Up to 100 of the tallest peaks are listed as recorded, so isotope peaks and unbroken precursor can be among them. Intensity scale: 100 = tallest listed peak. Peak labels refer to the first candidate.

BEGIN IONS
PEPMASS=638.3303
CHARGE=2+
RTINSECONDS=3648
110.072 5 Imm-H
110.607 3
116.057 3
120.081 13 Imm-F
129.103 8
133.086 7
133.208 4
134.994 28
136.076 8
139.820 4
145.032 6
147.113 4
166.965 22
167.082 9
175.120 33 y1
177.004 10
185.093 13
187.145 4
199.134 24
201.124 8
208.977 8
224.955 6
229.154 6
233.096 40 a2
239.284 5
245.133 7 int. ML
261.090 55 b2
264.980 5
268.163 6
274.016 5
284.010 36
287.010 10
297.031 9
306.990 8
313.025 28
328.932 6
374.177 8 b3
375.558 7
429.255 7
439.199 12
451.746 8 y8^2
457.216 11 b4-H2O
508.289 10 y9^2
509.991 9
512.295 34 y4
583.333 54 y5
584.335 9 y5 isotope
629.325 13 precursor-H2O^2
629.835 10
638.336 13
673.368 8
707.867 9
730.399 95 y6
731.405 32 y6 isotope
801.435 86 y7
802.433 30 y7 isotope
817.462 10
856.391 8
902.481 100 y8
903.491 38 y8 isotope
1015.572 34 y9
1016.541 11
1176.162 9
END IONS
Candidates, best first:
1. EMLTAFASHIR - high
Modifications: none
Intensity explained: 63%
Source protein: Large ribosomal subunit protein mL53 (MRPL53, Q96EL3)
Residues: 85-95
Taxon: Homo sapiens
Order not fixed by the main ion series: E1-M2, S8-I10

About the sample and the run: Sampled organism(s): Homo sapiens. Fragmentation by HCD.